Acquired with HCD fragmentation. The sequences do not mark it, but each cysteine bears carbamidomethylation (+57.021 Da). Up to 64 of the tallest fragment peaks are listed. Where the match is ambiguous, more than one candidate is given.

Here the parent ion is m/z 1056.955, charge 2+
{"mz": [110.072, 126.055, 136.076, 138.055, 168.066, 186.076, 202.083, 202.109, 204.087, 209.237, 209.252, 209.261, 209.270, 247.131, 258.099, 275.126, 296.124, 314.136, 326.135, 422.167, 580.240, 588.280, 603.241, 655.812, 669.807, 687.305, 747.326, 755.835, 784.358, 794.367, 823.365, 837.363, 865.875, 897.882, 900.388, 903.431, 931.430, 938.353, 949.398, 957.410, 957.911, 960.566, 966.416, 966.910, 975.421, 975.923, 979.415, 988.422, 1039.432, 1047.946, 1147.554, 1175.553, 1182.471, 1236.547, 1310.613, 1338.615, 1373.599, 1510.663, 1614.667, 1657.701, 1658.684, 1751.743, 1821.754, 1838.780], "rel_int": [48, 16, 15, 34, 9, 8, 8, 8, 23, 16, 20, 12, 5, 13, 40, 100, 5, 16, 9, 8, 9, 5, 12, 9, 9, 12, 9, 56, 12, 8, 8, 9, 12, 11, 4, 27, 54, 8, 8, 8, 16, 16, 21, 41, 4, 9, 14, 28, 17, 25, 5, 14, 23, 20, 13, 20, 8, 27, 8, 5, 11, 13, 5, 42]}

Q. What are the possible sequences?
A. HHSHREFPFYGDYGSNY - firm, 99%

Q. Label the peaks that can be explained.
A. b2 (275.126) | b12^2 (755.835) | b7 (931.430) | immonium H (110.072) | y15 (1838.780) | b16^2 isotope (966.910) | y16^2 (988.422) | b12 (1510.663) | a7 (903.431) | p-18^2 (1047.946) | y10 (1182.471) | b16^2 (966.416) | b10 (1338.615) | b16-17^2 (957.911) | immonium Y (136.076) | b9 (1175.553) | y16-18^2 (979.415) | y14 (1751.743) | a2 (247.131) | a10 (1310.613) | b6 (784.358) | b14^2 (865.875) | y5 (603.241) | b10^2 (669.807) | b13^2 (837.363) | int. PFYGD (580.240) | b12-17^2 (747.326) | b16-18^2 (957.410) | y8 (938.353) | y4-18 (422.167) | int. SN (202.083) | y2 (296.124) | y15-17 (1821.754) | a9 (1147.554) | b9^2 (588.280) | b15-18^2 (900.388)

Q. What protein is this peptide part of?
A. Histatin-1 (HTN1, P15515), residues 37 to 53.

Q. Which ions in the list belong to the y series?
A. y2, y5, y8, y10, y14, y15 and y16.